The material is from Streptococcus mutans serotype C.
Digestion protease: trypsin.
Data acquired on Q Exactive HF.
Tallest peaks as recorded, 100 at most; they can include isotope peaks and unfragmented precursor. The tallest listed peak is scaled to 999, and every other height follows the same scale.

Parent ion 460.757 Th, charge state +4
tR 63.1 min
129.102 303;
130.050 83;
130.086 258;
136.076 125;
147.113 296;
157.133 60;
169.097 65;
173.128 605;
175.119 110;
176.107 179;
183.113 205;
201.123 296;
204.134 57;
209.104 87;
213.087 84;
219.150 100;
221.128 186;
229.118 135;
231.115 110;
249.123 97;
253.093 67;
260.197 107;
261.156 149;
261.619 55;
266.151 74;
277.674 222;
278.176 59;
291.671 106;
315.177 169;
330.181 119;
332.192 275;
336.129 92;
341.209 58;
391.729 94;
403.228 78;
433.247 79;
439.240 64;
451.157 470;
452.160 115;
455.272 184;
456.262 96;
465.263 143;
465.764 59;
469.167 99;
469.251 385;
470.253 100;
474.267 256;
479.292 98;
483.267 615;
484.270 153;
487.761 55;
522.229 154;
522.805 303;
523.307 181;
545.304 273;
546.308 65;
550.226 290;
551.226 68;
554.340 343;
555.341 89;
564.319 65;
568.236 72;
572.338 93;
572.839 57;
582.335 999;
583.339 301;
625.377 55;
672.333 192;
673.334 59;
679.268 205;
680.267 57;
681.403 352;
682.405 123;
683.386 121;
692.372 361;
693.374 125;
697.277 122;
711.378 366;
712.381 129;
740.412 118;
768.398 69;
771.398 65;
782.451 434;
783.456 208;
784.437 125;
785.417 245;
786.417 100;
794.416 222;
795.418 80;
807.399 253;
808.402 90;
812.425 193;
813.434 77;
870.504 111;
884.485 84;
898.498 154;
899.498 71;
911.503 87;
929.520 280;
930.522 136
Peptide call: TGRPAVETVFTVLHAGGK (prob. 99%)
Formula: C82H134N24O24 | Intensity explained: 47% | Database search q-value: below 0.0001 | From protein: DNA gyrase subunit B (gyrB, A0AAX1K3A2) | Location: 95-112 | Species: Streptococcus mutans | Observed mass: 1838.999 Da
Labelled peaks: 147.113 -> y1, 204.134 -> y2, 261.156 -> y3, 332.192 -> y4, 469.251 -> y5, 681.403 -> y7, 341.209 -> y7^2, 782.451 -> y8, 391.729 -> y8^2, 929.520 -> y9, 465.263 -> y9^2, 315.177 -> b3, 483.267 -> b5, 582.335 -> b6, 291.671 -> b6^2, 711.378 -> b7, 812.425 -> b8, 129.102 -> y1-H2O, 130.086 -> y1-NH3, 564.319 -> b6-H2O, 794.416 -> b8-H2O, 455.272 -> a5, 554.340 -> a6, 683.386 -> a7, 465.764 -> y9^2 iso1, 470.253 -> y5 iso1, 484.270 -> b5 iso1, 555.341 -> a6 iso1, 583.339 -> b6 iso1, 682.405 -> y7 iso1, 712.381 -> b7 iso1, 783.456 -> y8 iso1, 795.418 -> b8-H2O iso1, 813.434 -> b8 iso1, 930.522 -> y9 iso1